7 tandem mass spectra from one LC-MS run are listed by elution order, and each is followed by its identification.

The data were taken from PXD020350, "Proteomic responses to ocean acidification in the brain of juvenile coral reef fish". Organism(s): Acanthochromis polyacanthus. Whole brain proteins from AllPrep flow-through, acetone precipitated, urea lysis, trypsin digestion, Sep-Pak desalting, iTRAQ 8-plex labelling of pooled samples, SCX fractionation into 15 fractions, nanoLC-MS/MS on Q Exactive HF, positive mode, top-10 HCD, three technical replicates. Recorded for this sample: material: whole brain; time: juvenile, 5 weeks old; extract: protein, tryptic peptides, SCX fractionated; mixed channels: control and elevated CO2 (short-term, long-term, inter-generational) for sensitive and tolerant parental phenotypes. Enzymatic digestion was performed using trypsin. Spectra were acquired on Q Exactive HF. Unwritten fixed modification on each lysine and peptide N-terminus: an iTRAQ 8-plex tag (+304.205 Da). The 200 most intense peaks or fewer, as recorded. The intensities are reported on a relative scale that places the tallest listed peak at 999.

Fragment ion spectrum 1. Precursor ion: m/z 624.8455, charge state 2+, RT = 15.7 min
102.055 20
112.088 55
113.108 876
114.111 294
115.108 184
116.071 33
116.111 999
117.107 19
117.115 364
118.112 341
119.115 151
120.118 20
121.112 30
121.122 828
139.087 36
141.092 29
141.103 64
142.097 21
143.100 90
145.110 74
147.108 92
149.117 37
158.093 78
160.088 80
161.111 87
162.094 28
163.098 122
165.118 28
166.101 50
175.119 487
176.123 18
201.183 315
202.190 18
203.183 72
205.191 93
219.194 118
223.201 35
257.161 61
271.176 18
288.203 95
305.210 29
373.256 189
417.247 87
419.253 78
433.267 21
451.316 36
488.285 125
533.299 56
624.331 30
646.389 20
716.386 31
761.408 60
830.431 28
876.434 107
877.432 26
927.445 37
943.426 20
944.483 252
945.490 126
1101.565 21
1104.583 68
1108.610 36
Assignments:
ion	m/z
y1	175.12
y3	373.26
y4	488.29
y6	716.39
y7	830.43
b1	419.25
b2	533.30
b3	646.39
b4	761.41
b5	876.43
y1-17	158.09
y2-17	257.16
Imm-R-17	112.09
cleaved tag	305.21
reporter ion	113.11
reporter ion	114.11
reporter ion	115.11
reporter ion	116.11
reporter ion	117.11
reporter ion	117.12
reporter ion	118.11
reporter ion	119.12
reporter ion	120.12
reporter ion	121.11
reporter ion	121.12
y1 iso1	176.12
b5 iso1	877.43
Possible identities:
* NNIDDVVR: 99%
PTMs: only the fixed ones; Calculated mass: 1247.6777 Da; Neutral mass: 1247.676 Da

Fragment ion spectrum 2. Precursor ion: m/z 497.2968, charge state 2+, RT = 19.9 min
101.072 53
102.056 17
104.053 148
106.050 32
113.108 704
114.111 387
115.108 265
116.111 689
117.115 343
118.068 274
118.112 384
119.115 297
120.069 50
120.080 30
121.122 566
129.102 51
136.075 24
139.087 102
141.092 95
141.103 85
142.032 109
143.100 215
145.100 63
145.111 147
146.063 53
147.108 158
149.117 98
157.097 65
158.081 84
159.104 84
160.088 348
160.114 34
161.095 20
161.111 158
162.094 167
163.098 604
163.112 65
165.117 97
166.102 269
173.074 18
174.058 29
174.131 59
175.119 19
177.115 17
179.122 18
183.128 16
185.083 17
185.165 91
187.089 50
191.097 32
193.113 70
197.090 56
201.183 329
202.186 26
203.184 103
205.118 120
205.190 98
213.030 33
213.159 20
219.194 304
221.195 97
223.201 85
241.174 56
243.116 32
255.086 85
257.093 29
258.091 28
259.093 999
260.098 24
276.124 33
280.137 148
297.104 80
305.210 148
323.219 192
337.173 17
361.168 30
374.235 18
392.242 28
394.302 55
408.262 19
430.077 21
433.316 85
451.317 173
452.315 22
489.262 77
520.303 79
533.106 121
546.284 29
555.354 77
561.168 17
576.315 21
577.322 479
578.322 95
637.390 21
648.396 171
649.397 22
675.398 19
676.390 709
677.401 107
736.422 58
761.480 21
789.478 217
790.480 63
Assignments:
ion	m/z
y1	106.05
y2	205.12
b1	392.24
b3	520.30
b4	577.32
b5	676.39
b6	789.48
a5	648.40
a6	761.48
cleaved tag	305.21
reporter ion	113.11
reporter ion	114.11
reporter ion	115.11
reporter ion	116.11
reporter ion	117.12
reporter ion	118.11
reporter ion	119.12
reporter ion	121.12
b4 iso1	578.32
a5 iso1	649.40
b6 iso1	790.48
Possible identities:
* SGAGVLVS: 99%
PTMs: only the fixed ones; Calculated mass: 992.5809 Da; Neutral mass: 992.579 Da

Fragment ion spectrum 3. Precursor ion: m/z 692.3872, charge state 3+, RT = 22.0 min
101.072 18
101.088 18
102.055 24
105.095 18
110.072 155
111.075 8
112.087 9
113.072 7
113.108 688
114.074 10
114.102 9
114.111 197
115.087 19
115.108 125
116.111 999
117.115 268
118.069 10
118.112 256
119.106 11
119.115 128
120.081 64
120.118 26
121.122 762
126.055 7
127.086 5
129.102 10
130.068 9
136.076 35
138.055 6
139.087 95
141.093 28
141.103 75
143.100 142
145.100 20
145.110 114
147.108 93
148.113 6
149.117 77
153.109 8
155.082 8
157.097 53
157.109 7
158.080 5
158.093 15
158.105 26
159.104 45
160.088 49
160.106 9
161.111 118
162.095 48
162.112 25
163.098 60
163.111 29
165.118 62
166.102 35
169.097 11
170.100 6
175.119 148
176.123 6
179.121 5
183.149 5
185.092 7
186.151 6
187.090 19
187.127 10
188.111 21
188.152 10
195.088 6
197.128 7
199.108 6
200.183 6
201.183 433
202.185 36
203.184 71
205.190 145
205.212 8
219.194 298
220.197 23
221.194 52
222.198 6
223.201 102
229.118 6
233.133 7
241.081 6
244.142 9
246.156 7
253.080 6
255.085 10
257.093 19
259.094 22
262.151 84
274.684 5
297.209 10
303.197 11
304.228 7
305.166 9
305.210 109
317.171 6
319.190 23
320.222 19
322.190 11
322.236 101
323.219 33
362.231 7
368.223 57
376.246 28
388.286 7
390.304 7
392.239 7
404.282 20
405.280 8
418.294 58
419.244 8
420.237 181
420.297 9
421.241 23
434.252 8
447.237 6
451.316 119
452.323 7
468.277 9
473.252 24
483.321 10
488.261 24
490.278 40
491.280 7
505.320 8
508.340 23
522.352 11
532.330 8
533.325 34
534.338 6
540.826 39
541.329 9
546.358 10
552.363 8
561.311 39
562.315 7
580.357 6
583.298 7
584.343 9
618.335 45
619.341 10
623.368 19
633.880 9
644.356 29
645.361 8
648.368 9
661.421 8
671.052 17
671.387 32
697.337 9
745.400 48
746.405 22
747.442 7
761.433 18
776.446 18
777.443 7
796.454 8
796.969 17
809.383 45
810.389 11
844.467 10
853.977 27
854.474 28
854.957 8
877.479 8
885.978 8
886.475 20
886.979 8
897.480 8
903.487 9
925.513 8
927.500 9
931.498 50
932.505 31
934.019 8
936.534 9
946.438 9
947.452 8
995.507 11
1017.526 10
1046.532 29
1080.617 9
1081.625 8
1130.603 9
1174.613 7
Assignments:
ion	m/z
y1	175.12
y2	322.19
y4	490.28
y5	561.31
y7	809.38
y9	995.51
b1	420.24
b2	533.33
b3(2+)	483.32
b4(2+)	540.83
b5(2+)	584.34
b6(2+)	633.88
b11(2+)	877.48
y1-18	157.11
y1-17	158.09
y2-17	305.17
y4-17	473.25
y6-64	644.36
y7-64	745.40
y8-64	844.47
y9-64	931.50
y10-64	1046.53
a1	392.24
a2	505.32
parent-64(3+)	671.05
Imm-R-17	112.09
reporter ion	113.11
reporter ion	114.10
reporter ion	114.11
reporter ion	115.11
reporter ion	116.11
reporter ion	117.12
reporter ion	118.11
reporter ion	119.11
reporter ion	119.12
reporter ion	120.12
reporter ion	121.12
y1 iso1	176.12
b1 iso1	421.24
y4 iso1	491.28
b4(2+) iso1	541.33
y5 iso1	562.32
y6-64 iso1	645.36
parent-64(3+) iso1	671.39
y7-64 iso1	746.41
y7 iso1	810.39
y9-64 iso1	932.51
Possible identities:
* DIKDSVTM(ox)APAFR: 90%
PTMs: oxidation on M8; Calculated mass: 2074.1342 Da; Neutral mass: 2074.140 Da

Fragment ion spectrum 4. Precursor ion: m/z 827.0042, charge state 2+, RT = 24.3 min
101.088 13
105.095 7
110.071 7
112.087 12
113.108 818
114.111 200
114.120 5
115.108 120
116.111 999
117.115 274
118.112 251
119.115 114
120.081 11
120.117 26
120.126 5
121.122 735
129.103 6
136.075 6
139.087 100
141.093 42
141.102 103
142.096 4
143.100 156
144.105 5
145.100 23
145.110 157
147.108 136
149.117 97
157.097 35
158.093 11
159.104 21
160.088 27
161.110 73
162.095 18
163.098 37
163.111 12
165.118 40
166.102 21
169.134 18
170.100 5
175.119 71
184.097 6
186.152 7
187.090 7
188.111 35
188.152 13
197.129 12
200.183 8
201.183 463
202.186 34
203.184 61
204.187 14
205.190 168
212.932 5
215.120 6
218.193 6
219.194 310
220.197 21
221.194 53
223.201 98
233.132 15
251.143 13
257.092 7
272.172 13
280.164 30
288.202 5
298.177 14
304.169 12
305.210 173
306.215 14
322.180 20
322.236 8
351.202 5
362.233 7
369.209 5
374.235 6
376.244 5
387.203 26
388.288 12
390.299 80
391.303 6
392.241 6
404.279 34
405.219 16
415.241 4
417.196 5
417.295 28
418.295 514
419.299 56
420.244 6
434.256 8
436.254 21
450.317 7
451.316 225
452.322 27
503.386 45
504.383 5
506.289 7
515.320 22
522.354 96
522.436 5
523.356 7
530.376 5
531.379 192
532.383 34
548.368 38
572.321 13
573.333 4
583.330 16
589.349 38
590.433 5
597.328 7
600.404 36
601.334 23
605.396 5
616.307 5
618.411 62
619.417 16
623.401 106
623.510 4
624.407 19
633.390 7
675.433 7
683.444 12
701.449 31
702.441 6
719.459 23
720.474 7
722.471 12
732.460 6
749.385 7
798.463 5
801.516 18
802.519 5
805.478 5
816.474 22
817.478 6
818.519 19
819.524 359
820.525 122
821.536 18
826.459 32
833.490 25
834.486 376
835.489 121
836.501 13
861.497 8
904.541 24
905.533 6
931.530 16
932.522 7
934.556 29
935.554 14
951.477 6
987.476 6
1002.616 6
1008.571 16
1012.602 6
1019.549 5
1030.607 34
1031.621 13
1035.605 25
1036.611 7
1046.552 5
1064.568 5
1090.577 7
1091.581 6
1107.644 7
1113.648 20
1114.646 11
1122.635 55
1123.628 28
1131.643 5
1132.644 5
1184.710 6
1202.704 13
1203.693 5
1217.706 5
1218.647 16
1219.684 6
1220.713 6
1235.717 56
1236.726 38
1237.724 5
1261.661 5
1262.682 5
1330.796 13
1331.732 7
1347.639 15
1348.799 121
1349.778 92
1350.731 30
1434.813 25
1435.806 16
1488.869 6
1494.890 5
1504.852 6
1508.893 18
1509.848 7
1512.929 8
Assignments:
ion	m/z
y1	451.32
y2	522.35
y3	623.40
y4	722.47
y5	819.52
y6	934.56
y7	1035.61
y8	1122.64
y9	1235.72
b1	418.30
b2	531.38
b3	618.41
b4	719.46
b5	834.49
b6	931.53
b7	1030.61
b8	1131.64
y3-18	605.40
y5-18	801.52
y9-18	1217.71
b3-18	600.40
b4-18	701.45
b5-18	816.47
b7-18	1012.60
b8-18	1113.65
a1	390.30
a2	503.39
a7	1002.62
internal-PV-28	169.13
internal-PV	197.13
internal-PVT-18	280.16
internal-PVT	298.18
internal-LSTD	417.20
cleaved tag	305.21
reporter ion	113.11
reporter ion	114.11
reporter ion	114.12
reporter ion	115.11
reporter ion	116.11
reporter ion	117.12
reporter ion	118.11
reporter ion	119.12
reporter ion	120.12
reporter ion	121.12
cleaved tag iso1	306.22
a1 iso1	391.30
b1 iso1	419.30
y1 iso1	452.32
y2 iso1	523.36
b2 iso1	532.38
b3 iso1	619.42
y3 iso1	624.41
y5-18 iso1	802.52
b5-18 iso1	817.48
y5 iso1	820.53
y5 iso2	821.54
b5 iso1	835.49
y6 iso1	935.55
y7 iso1	1036.61
b8-18 iso1	1114.65
b8 iso1	1132.64
y9 iso1	1236.73
y9 iso2	1237.72
Possible identities:
* LLSTDPVTAK: 99%
PTMs: only the fixed ones; Calculated mass: 1651.9970 Da; Neutral mass: 1651.994 Da

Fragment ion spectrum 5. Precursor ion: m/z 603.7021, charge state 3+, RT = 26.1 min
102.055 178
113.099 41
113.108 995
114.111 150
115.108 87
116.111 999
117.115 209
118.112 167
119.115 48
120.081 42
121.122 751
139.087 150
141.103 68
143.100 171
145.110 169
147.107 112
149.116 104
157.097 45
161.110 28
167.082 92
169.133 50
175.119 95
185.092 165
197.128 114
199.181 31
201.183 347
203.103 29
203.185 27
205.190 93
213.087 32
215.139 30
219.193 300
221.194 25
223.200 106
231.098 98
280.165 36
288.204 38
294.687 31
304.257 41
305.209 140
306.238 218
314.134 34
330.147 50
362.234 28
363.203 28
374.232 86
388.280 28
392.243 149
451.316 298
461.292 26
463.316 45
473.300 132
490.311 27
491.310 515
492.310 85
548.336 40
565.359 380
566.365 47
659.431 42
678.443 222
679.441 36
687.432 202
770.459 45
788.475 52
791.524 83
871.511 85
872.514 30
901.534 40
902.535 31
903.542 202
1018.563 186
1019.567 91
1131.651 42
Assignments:
ion	m/z
y1	451.32
y2	565.36
y3	678.44
y4	791.52
b1	392.24
b2	491.31
b4	687.43
b5	788.48
b7	1018.56
b8	1131.65
y2-17	548.34
y5-17	903.54
b2-18	473.30
b5-18	770.46
b6-18	871.51
a2	463.32
internal-VP-28	169.13
internal-TT-18	185.09
internal-VP	197.13
internal-TT	203.10
internal-TE-18	213.09
internal-TE	231.10
Imm-E	102.06
cleaved tag	305.21
reporter ion	113.11
reporter ion	114.11
reporter ion	115.11
reporter ion	116.11
reporter ion	117.12
reporter ion	118.11
reporter ion	119.12
reporter ion	121.12
b2 iso1	492.31
y2 iso1	566.37
y3 iso1	679.44
b6-18 iso1	872.51
b7 iso1	1019.57
Possible identities:
* SVPVTTELLNK: 99%
PTMs: only the fixed ones; Calculated mass: 1808.0869 Da; Neutral mass: 1808.084 Da

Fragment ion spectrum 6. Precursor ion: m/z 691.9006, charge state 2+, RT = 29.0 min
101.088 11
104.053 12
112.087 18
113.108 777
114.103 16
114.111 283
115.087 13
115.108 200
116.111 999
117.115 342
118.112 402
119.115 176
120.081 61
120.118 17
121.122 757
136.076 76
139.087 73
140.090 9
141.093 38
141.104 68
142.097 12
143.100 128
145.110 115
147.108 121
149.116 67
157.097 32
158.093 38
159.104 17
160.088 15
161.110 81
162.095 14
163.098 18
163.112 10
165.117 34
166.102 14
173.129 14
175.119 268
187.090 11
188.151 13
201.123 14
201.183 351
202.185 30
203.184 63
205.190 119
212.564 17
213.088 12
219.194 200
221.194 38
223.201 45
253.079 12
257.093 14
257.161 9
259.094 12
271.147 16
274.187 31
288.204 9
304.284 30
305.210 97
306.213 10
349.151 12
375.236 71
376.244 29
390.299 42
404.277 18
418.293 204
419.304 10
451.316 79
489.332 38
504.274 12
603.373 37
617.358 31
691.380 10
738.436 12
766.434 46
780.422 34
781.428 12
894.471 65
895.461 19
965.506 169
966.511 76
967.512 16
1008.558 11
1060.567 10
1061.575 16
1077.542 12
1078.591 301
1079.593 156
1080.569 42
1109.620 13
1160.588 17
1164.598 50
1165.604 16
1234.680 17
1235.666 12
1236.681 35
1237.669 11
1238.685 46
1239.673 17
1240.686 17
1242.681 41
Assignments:
ion	m/z
y1	175.12
y2	274.19
y3	375.24
y4	504.27
y5	617.36
y6	780.42
y7	894.47
y8	965.51
b1	418.29
b2	489.33
b3	603.37
b4	766.43
b6	1008.56
b7	1109.62
y1-17	158.09
y2-17	257.16
a1	390.30
internal-ANY	349.15
Imm-R-17	112.09
Imm-Y	136.08
cleaved tag	305.21
reporter ion	113.11
reporter ion	114.10
reporter ion	114.11
reporter ion	115.11
reporter ion	116.11
reporter ion	117.12
reporter ion	118.11
reporter ion	119.12
reporter ion	120.12
reporter ion	121.12
cleaved tag iso1	306.21
y6 iso1	781.43
y8 iso1	966.51
y8 iso2	967.51
Possible identities:
* LANYLETVR: 99%
PTMs: only the fixed ones; Calculated mass: 1381.7872 Da; Neutral mass: 1381.787 Da

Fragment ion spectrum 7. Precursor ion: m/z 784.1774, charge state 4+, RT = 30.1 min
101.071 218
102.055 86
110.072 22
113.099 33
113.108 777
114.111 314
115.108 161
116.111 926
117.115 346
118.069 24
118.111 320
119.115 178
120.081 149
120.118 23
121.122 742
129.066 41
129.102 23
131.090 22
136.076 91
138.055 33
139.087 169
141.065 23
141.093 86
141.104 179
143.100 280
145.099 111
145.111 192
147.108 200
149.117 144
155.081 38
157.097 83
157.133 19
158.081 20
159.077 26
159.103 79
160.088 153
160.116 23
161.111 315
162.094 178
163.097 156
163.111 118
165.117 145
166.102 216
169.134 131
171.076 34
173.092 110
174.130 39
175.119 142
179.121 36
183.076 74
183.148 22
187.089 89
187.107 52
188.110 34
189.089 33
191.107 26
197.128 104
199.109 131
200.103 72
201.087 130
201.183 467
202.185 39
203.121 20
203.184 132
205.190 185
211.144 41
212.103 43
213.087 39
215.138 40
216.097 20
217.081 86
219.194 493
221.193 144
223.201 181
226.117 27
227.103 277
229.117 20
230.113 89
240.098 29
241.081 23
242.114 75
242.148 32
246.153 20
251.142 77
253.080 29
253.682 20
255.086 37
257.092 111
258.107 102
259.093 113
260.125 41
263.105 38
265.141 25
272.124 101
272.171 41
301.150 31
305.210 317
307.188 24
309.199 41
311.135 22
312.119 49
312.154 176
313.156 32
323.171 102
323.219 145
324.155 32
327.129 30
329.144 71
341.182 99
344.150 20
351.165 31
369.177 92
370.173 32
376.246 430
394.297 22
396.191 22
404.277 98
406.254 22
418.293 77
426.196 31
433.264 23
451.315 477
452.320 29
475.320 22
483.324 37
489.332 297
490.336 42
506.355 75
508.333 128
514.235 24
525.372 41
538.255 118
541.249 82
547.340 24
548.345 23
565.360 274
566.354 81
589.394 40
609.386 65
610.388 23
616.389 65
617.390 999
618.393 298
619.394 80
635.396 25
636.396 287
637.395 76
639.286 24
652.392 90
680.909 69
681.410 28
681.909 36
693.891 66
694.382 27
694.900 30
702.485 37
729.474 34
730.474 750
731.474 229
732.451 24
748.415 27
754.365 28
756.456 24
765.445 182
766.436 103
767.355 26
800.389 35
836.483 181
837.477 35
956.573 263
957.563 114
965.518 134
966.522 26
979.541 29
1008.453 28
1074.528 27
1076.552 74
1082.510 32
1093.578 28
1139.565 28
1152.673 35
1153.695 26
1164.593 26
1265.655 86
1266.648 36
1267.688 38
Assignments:
ion	m/z
y1	451.32
y2	565.36
y3	636.40
y4	765.45
y5	836.48
y6	965.52
y7	1093.58
y8	1164.59
y9	1265.66
b1	376.25
b2	489.33
b3	617.39
b4	730.47
b6	956.57
b8	1152.67
y4-17	748.42
y7-17	1076.55
a3	589.39
internal-TSA-18	242.11
internal-TSA	260.13
internal-AEA	272.12
internal-TAQ	301.15
internal-AQE-18	311.14
internal-PVD	312.15
internal-PEP	324.16
internal-AQE	329.14
Imm-Q	101.07
Imm-E	102.06
cleaved tag	305.21
reporter ion	113.11
reporter ion	114.11
reporter ion	115.11
reporter ion	116.11
reporter ion	117.12
reporter ion	118.11
reporter ion	119.12
reporter ion	120.12
reporter ion	121.12
internal-PVD iso1	313.16
y1 iso1	452.32
b2 iso1	490.34
b3 iso1	618.39
b3 iso2	619.39
y3 iso1	637.40
b4 iso1	731.47
y6 iso1	966.52
y9 iso1	1266.65
Possible identities:
* ALQIPEPVDTQTSAITAQEAEANK: 99%
PTMs: only the fixed ones; Calculated mass: 3132.6764 Da; Neutral mass: 3132.680 Da